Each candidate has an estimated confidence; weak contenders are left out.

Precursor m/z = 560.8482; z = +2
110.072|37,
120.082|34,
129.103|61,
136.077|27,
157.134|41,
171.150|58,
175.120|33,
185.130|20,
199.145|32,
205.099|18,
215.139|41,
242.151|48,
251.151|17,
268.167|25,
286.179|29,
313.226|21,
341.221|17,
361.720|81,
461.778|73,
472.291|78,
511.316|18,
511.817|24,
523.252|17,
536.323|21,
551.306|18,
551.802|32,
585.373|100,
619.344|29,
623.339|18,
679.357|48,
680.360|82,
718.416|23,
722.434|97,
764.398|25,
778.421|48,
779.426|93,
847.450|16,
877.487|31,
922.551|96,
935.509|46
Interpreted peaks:
110.072	H immonium
171.150	a2
175.120	y1
199.145	b2
251.151	internal LH
268.167	b3-H2O
286.179	b3
361.720	y6^2+
461.778	y8^2+
472.291	y4
511.316	y9^2+
536.323	b5
585.373	y5
718.416	b7-H2O
722.434	y6
922.551	y8
Proposed peptide: VVSLHISPLR
Probability correct: 0.99
Theoretical neutral mass: 1119.6764 Da | Precursor mass error: +4.8 ppm | Intensity explained: 49% | Cleavages seen: 7 of 9 | Source protein: MOSC domain (DEACI_2397, A0A8S0W8C3) | Protein positions: 4-13 | Observed mass: 1119.682 Da | Order not fixed by the main ion series: S7-L9
Further peaks fit a co-eluting peptide: ALGVVGGYVAGR [z=2] - b2 185.130, b3 242.151, b4 341.221, y7 679.357, y8 778.421

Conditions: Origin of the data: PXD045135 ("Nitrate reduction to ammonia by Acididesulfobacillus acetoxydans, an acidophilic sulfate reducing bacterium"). The specimen is from Acididesulfobacillus acetoxydans. The sample: strain: DSM 29876; material: cells; medium: anoxic basal medium with glycerol and yeast extract; time: mid-exponential phase; treatment: nitrate as electron acceptor (20 mM nitrate). The peptides come from proteins digested with trypsin. Recorded with HCD fragmentation (instrument: Orbitrap Exploris 480).